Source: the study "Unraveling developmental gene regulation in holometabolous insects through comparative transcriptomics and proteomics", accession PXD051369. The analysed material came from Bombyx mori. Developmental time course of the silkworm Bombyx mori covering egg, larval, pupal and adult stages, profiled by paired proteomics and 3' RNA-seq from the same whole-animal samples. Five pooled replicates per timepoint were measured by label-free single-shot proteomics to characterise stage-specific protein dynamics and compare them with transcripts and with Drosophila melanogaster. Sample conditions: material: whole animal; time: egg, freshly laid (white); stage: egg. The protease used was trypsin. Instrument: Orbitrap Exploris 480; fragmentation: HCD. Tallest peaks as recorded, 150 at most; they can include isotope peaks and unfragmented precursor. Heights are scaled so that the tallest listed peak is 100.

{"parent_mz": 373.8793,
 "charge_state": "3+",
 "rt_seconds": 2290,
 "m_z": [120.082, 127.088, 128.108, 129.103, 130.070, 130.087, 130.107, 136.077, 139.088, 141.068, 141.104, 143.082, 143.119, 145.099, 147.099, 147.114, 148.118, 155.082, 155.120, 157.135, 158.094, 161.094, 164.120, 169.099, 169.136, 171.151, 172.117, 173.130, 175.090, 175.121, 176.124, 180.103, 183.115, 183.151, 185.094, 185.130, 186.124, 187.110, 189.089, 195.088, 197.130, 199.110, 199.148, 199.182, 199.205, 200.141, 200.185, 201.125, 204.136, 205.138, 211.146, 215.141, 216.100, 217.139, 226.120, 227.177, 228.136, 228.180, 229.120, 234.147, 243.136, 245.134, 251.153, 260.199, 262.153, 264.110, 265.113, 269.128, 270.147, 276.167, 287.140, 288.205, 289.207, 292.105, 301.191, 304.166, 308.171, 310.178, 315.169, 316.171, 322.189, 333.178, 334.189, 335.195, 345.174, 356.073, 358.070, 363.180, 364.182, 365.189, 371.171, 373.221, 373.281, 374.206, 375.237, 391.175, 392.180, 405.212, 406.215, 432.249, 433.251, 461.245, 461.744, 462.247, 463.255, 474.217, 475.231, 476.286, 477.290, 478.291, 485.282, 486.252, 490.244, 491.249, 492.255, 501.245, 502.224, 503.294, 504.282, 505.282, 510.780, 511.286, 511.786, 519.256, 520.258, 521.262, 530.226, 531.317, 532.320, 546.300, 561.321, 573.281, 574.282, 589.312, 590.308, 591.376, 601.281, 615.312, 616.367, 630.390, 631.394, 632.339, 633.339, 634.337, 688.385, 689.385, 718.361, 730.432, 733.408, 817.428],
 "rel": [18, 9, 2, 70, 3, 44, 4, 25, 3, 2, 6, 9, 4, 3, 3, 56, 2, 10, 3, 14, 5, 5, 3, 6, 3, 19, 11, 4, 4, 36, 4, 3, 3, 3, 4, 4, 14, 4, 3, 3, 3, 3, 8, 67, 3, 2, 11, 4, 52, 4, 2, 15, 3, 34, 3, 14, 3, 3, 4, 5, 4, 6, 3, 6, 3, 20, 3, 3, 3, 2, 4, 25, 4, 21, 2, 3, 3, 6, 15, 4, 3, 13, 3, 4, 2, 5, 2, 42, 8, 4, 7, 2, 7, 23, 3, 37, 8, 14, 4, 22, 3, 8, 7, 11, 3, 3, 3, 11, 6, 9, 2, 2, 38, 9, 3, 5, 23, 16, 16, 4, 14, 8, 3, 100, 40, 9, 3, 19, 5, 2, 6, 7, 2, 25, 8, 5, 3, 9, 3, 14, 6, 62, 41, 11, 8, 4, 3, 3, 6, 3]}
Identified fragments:
| m/z | ion |
|---|---|
| 147.114 | y1 |
| 204.136 | y2 |
| 333.178 | y3 |
| 432.249 | y4 |
| 531.317 | y5 |
| 630.390 | y6 |
| 461.245 | y9++ |
| 510.780 | y10++ |
| 199.148 | b2 |
| 490.244 | b5 |
| 589.312 | b6 |
| 688.385 | b7 |
| 129.103 | y1-H2O |
| 130.087 | y1-NH3 |
| 186.124 | y2-H2O |
| 187.110 | y2-NH3 |
| 315.169 | y3-H2O |
| 171.151 | a2 |
| 462.247 | a5 |
| 561.321 | a6 |
| 292.105 | int. D[Dehydrated]GH |
| 391.175 | int. VD[Dehydrated]GH |
| 130.107 | y1-H2O isotope |
| 148.118 | y1 isotope |
| 205.138 | y2 isotope |
| 316.171 | y3-H2O isotope |
| 392.180 | int. VD[Dehydrated]GH isotope |
| 433.251 | y4 isotope |
| 461.744 | y9++ isotope |
| 463.255 | a5 isotope |
| 491.249 | b5 isotope |
| 492.255 | b5 2nd isotope |
| 511.286 | y10++ isotope |
| 511.786 | y10++ 2nd isotope |
| 532.320 | y5 isotope |
| 631.394 | y6 isotope |
| 689.385 | b7 isotope |
Rank 1: VVD[Dehydrated]GHVVVEGK 85%
PTMs: dehydration on D3
Formula: C50H82N14O15
Matched intensity: 36%
Bonds covered: 8 of 10
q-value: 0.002
Organism: Bombyx mori
Neutral mass: 1118.616 Da
Residues whose order the peaks leave open: D3-H5